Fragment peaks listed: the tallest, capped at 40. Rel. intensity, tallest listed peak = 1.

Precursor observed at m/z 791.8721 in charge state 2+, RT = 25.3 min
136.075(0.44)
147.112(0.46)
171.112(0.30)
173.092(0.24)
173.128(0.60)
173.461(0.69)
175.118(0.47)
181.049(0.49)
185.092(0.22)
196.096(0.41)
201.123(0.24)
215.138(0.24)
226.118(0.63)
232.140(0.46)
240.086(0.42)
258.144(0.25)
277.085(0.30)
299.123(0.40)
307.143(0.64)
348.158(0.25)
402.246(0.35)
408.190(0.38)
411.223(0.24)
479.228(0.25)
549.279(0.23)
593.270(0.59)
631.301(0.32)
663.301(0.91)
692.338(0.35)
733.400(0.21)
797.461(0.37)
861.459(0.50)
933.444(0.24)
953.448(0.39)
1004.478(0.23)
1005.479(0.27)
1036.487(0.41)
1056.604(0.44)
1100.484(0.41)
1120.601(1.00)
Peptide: IGSPQM[+15.9949]NFVNATC[+57.0215]K (prob. 99%)
Modified residues: oxidation on M6 and carbamidomethylation on C13; Monoisotopic mass: 1581.7279 Da; Precursor error: +1.1 ppm; Matched intensity: 35%; Backbone bonds with an ion: 10 of 13; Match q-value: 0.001; Observed mass: 1581.730 Da; Specificity: one end was not made by the enzyme
Annotated peaks:
y11++ 663.301
y2 307.143
y5 593.270
y1 147.112
y9 1100.484
y9-CH4SO 1036.487
y8 953.448
y3 408.190
y6 692.338
y11-CH4SO++ 631.301
b2 171.112
b3 258.144
y4 479.228

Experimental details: Peptides were produced with trypsin as the protease. Fragment spectra were generated by HCD and measured on Orbitrap Fusion.